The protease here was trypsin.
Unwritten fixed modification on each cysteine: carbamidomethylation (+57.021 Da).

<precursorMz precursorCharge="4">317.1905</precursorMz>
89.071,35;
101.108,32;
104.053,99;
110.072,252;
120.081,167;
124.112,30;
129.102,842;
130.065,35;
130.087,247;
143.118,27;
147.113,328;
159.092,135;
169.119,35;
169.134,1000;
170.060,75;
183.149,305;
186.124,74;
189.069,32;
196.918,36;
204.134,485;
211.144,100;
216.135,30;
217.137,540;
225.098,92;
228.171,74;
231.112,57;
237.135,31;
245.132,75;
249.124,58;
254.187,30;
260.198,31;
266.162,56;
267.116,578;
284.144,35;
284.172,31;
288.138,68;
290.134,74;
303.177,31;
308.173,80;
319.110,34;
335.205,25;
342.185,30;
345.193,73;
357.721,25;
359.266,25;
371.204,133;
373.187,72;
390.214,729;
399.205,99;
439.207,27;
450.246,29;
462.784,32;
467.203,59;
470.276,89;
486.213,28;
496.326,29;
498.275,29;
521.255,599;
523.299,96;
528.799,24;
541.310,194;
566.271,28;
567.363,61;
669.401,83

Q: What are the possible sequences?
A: PLMGVVKAVSHK (0.99)

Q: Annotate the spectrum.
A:
147.113  y1
284.172  y2
371.204  y3
470.276  y4
541.310  y5
669.401  y6
335.205  y6(2+)
462.784  y9(2+)
211.144  b2
342.185  b3
399.205  b4
498.275  b5
129.102  y1-H2O
130.087  y1-NH3
266.162  y2-H2O
523.299  y5-H2O
183.149  a2
288.138  internal-MGV
101.108  immonium K
104.053  immonium M
110.072  immonium H

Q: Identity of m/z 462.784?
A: That's y9(2+) at m/z 462.784, in other words the last 9 residues (GVVKAVSHK), charge 2+.

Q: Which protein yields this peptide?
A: Co-chaperonin GroES (groES, P0A0R3, Helicobacter pylori), residues 35 to 46.